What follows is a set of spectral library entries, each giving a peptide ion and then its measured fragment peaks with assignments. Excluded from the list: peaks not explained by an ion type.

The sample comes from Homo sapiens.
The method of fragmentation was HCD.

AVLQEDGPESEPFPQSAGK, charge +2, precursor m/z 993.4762
129.102=17 y1-H2O
143.118=44 a2
147.113=18 y1
171.113=154 b2
204.134=133 y2
227.102=25 internal PE
242.150=243 internal LQ
258.108=36 internal QE
275.171=94 y3
284.122=21 internal GPE
284.196=44 b3
362.204=220 y4
371.194=97 internal LQE
373.136=56 internal QED
412.255=49 b4
486.219=109 internal LQED
541.300=38 b5
587.315=999 y6
713.349=40 b7
734.382=37 y7
831.434=664 y8
842.873=102 y16-H2O 2+
939.453=31 b9
942.463=49 y9-H2O
960.475=136 y9
1047.512=164 y10
1155.527=93 b11
1273.603=193 y12
1330.636=280 y13
1445.654=112 y14
1574.706=54 y15
Confidence: 99%

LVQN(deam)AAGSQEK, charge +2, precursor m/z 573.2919
84.045=245 immonium E-H2O
84.081=241 immonium K-NH3
86.097=716 immonium L/I
101.071=603 immonium Q
102.055=175 immonium E
129.102=470 y1-H2O
130.086=65 y1-NH3
147.112=346 y1
185.165=999 a2
213.160=443 b2
258.107=172 internal N(deam)AA
404.213=67 y3
458.211=880 y9-H2O 2+
467.212=145 y9 2+
491.243=188 y4
548.269=421 y5
619.304=477 y6
690.338=283 y7
805.368=696 y8
915.399=78 y9-H2O
916.400=533 y9-NH3
933.415=247 y9
Confidence: 99%

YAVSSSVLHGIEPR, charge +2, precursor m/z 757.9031
110.072=29 immonium H
136.076=367 immonium Y
175.120=193 y1
187.108=52 internal VS
207.114=481 a2
235.109=480 b2
251.151=29 internal LH
254.161=30 y2-H2O
255.146=100 y2-NH3
258.146=24 internal AVS
272.173=999 y2
334.177=65 b3
401.215=53 y3
403.197=124 b4-H2O
411.235=20 y7 2+
421.209=21 b4
437.215=69 internal HGIE
497.281=27 y4-NH3
504.290=24 y9 2+
514.301=28 y4
571.323=497 y5
577.262=23 b6-H2O
591.318=30 y11 2+
640.861=21 y12 2+
708.381=551 y6
821.468=467 y7
920.532=152 y8
944.499=24 b9
1007.565=174 y9
1094.604=252 y10
1114.599=21 b11
1163.615=25 y11-H2O
1181.633=340 y11
1243.656=32 b12
1280.705=75 y12
1281.705=86 y12 iso1
Confidence: 99%